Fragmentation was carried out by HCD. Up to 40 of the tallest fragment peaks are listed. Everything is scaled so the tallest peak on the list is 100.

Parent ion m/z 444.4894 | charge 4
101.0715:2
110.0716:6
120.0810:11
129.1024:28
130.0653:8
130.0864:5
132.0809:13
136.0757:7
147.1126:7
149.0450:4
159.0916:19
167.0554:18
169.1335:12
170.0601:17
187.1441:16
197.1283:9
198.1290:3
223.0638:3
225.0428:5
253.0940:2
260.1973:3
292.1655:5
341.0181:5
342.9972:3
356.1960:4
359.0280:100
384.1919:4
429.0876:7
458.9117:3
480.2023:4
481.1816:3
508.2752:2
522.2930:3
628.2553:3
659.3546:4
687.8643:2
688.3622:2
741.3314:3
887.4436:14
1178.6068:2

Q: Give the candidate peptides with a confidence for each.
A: WTIPVYKPMHDFLK 99%

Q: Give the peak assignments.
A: 110.0716 imm. H; 120.0810 imm. F; 129.1024 y1-H2O; 130.0864 y1-NH3; 136.0757 imm. Y; 147.1126 y1; 159.0916 imm. W; 260.1973 y2; 458.9117 y11^3+; 508.2752 y8^2+; 522.2930 y4; 628.2553 int. PMHDF; 659.3546 y5; 687.8643 y11^2+; 688.3622 y11^2+ isotope; 887.4436 y7; 1178.6068 y9